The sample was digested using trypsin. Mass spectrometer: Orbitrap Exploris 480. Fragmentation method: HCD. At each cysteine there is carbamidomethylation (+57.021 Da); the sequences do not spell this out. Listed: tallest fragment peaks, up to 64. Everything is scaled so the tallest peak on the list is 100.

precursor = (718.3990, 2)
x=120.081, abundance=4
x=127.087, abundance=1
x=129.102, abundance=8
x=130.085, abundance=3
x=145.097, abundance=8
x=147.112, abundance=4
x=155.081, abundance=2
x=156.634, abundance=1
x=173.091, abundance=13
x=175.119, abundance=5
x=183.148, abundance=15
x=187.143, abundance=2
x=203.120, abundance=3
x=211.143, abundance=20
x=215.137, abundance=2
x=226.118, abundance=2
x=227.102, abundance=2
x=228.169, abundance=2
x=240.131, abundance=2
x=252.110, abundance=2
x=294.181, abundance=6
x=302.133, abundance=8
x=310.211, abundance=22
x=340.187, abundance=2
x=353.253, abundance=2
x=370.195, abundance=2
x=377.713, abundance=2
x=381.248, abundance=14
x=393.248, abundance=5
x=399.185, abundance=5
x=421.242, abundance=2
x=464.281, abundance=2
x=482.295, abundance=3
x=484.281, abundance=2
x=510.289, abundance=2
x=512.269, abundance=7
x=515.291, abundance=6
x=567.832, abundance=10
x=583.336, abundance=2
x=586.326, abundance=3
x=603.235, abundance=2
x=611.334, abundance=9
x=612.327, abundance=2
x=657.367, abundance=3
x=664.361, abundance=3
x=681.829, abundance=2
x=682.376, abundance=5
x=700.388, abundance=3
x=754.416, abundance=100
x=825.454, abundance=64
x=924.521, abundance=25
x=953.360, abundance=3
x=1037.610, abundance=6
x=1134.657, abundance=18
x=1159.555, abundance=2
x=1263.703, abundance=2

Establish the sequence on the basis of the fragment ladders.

The 2+ precursor ion, m/z 718.3990, has neutral mass 1434.783 Da.

Here is the y series, read from the C-terminus and starting from water plus a proton (19.018):
y1 175.119: +156.101 = R
y(n) 515.291: +340.172 = an open gap
y(n) 586.326: +71.035 = A
y(n) 657.367: +71.041 = A
y(n) 754.416: +97.049 = P
y(n) 825.454: +71.038 = A
y(n) 924.521: +99.067 = V
y(n) 1037.610: +113.089 = L/I
y(n) 1134.657: +97.047 = P
y(n) 1263.703: +129.046 = E
Delta (MH+ - last y): 172.09 = perhaps A + T (order unknown)

Here is the b series, read from the N-terminus and starting from a proton (1.007):
b2 173.091: +172.084 = perhaps A + T (order unknown)
b3 302.133: +129.042 = E
b4 399.185: +97.052 = P
b5 512.269: +113.084 = L/I
b6 611.334: +99.065 = V
b7 682.376: +71.042 = A

Partial sequence: [172.084]EPLVAPAA[340.172]R. Each L may be isoleucine.

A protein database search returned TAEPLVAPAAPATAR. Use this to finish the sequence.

The gap of 172.084 is TA, calculated 172.085.
The gap of 340.172 is PATA, calculated 340.175.
Its calculated mass is 1434.783 Da, and the precursor gives 1434.783.

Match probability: 99%
Ion assignments: 145.10 = a2; 155.08 = b2-H2O; 173.09 = b2; 175.12 = y1; 183.15 = int(PL-CO); 211.14 = int(PL); 227.10 = int(EP); 240.13 = int(APA); 302.13 = b3; 310.21 = int(PLV); 340.19 = int(EPL); 377.71 = y8++; 381.25 = int(PLVA); 399.19 = b4; 512.27 = b5; 515.29 = y5; 567.83 = y12++; 586.33 = y6; 611.33 = b6; 657.37 = y7; 664.36 = b7-H2O; 682.38 = b7; 754.42 = y8; 825.45 = y9; 924.52 = y10; 1037.61 = y11; 1134.66 = y12; 1263.70 = y13